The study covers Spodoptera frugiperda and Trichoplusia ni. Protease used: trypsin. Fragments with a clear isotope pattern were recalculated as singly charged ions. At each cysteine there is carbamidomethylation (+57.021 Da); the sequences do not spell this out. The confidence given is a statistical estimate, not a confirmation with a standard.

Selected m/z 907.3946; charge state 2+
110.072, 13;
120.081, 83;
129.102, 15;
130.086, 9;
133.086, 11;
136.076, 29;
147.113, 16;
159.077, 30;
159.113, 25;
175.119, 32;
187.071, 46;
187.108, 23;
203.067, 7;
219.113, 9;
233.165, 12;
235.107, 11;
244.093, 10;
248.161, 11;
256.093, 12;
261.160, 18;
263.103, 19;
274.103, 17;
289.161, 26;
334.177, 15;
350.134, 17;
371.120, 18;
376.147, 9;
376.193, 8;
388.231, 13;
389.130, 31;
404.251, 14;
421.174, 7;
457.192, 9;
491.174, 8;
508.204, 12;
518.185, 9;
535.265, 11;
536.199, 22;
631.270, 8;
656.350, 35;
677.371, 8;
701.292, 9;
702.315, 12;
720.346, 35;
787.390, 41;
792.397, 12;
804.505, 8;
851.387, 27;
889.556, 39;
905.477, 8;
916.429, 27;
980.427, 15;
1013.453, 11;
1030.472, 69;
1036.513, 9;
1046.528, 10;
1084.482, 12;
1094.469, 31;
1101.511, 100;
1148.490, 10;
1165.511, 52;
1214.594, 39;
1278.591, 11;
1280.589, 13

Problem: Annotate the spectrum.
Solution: 175.119 -> y1 +R | 289.161 -> y2 +N | 388.231 -> y3 +V | 535.265 -> y4 +M[Oxidation] | 720.346 -> y6 +GQ | 851.387 -> y7 +M | 980.427 -> y8 +E | 1094.469 -> y9 +N | 1165.511 -> y10 +A | 1278.591 -> y11 +L | 187.071 -> b2 +DA | 274.103 -> b3 +S | 389.130 -> b4 +D | 536.199 -> b5 +F | 656.350 -> y6-CH4SO | 787.390 -> y7-CH4SO | 916.429 -> y8-CH4SO | 1030.472 -> y9-CH4SO | 1101.511 -> y10-CH4SO | 1148.490 -> y10-NH3 | 1214.594 -> y11-CH4SO | 256.093 -> b3-H2O | 371.120 -> b4-H2O | 518.185 -> b5-H2O | 631.270 -> b6-H2O | 702.315 -> b7-H2O | 159.077 -> a2 | 508.204 -> a5 | 203.067 -> internal SD | 233.165 -> internal FL-CO | 235.107 -> internal DF-CO | 244.093 -> internal NE | 261.160 -> internal FL | 263.103 -> internal DF | 350.134 -> internal SDF | 421.174 -> internal ASDF | 120.081 -> immonium F

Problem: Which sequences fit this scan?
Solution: DASDFLANEMGQM[Oxidation]VNR [firm, 99%]

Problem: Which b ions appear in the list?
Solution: b2, b3, b4 and b5.